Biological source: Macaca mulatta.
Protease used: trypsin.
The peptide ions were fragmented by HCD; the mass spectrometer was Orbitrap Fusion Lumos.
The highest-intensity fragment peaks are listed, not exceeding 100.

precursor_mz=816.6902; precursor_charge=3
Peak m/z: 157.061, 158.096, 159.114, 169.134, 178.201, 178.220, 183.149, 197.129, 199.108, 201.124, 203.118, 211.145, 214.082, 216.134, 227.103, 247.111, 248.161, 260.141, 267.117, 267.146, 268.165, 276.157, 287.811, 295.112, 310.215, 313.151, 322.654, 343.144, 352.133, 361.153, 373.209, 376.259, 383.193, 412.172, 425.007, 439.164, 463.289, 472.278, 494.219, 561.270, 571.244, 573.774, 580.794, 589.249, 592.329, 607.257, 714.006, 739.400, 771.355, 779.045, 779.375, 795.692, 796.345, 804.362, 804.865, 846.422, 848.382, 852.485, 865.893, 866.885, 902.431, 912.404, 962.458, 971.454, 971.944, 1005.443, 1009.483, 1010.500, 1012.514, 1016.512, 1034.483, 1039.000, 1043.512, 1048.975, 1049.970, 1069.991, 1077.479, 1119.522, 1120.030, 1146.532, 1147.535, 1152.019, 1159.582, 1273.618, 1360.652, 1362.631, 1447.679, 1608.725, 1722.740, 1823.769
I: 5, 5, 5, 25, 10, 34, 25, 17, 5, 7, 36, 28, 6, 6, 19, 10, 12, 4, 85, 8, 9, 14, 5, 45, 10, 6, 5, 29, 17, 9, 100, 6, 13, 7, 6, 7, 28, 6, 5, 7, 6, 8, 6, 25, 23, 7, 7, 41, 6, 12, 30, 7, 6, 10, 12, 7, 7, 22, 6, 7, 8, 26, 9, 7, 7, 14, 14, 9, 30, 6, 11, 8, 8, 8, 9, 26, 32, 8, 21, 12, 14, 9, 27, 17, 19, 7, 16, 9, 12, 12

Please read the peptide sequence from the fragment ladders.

A precursor at m/z 816.6902 with charge 3+ means a neutral mass of 2447.049 Da.

y ladder, read from the C-terminal end, beginning with water plus a proton (19.018):
y2 248.161: +229.143 = a gap that fits K + T (order open)
y3 376.259: +128.098 = K
y4 463.289: +87.030 = S
y5 592.329: +129.040 = E
y6 739.400: +147.071 = F
y7 852.485: +113.085 = L/I
y8 1012.514: +160.029 = C(+57.02)
y9 1159.582: +147.068 = F
y10 1273.618: +114.036 = N
y11 1360.652: +87.034 = S
y12 1447.679: +87.027 = S
y14 1722.740: +275.061 = a gap that fits C(+57.02) + D (order open)
y15 1823.769: +101.029 = T
Final y -> MH+: 624.29 = a stretch of undetermined residues

For the b series, read from the N-terminus and start from a proton (1.007):
b2 295.112: +294.105 = a gap that fits F + M(+15.99), or M + Y (order open)
b3 352.133: +57.021 = G
b4 439.164: +87.031 = S

The complement of y 1823.769 lies 186.13 from b 439.164: a stretch of undetermined residues

Sequence with mass gaps: [294.105 Da]GS[186.13 Da]T[275.061 Da]SSNFC[+57.0215]LFESK[229.143 Da]. L stands for leucine or isoleucine, which have the same mass.

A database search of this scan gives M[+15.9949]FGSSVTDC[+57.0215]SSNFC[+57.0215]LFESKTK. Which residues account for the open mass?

M[+15.9949]F weighs 294.104, for the gap of 294.105.
SV weighs 186.100, for the gap of 186.13.
DC[+57.0215] weighs 275.058, for the gap of 275.061.
TK weighs 229.143, for the gap of 229.143.
Whole peptide: calculated 2447.044 Da, measured 2447.049.

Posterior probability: 0.99
Fragment annotation:
a2+ 267.117
b2+ 295.112
y6+ 739.400
y19++ 1077.479
y8+ 1012.514
y4+ 463.289
y9+ 1159.582
y15++ 912.404
y5+ 592.329
y7+ 852.485
y11+ 1360.652
y10+ 1273.618
b3+ 352.133
y12+ 1447.679
y17++ 1005.443
y15+ 1823.769
y2+ 248.161
y14+ 1722.740
y13++ iso1 804.865
y13++ 804.362
y18++ 1048.975
b6-CH4SO+ 561.270
b6-H2O+ 607.257
b4+ 439.164
y3+ 376.259